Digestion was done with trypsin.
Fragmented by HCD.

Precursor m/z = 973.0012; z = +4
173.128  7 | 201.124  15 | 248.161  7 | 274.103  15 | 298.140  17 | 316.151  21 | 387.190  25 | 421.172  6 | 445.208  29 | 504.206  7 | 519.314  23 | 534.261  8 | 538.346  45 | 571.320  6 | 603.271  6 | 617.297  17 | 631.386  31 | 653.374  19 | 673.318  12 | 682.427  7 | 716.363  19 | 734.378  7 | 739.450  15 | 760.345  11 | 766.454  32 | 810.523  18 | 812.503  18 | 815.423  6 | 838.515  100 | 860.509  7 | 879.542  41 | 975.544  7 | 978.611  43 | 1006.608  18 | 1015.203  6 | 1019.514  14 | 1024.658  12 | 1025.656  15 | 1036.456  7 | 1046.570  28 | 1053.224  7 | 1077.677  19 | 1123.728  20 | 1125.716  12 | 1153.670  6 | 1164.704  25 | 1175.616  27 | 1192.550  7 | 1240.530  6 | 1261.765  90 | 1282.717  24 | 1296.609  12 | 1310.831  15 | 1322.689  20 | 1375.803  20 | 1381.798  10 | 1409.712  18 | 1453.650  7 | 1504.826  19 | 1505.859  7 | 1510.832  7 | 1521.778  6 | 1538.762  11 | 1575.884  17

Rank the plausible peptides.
{"LSDAFTVVGEAEDAAHALQM[+15.9949]IQAENPSVVLLDHLLR": "near certain"}

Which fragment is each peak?
- y4, 538.35
- y5, 653.37
- y6, 766.45
- y7, 879.54
- y8, 978.61
- y9, 1077.68
- y10, 1164.70
- y11, 1261.77
- y11^2, 631.39
- y12, 1375.80
- y14, 1575.88
- y18^2, 1046.57
- b2, 201.12
- b3, 316.15
- b4, 387.19
- b5, 534.26
- b7, 734.38
- b10, 1019.51
- b3-18, 298.14
- b6-18, 617.30
- b7-18, 716.36
- b8-18, 815.42
- a2, 173.13
- int. SDA, 274.10
- int. SDAF, 421.17

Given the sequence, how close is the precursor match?
The error is +0.8 ppm, given a calculated m/z of 973.0005.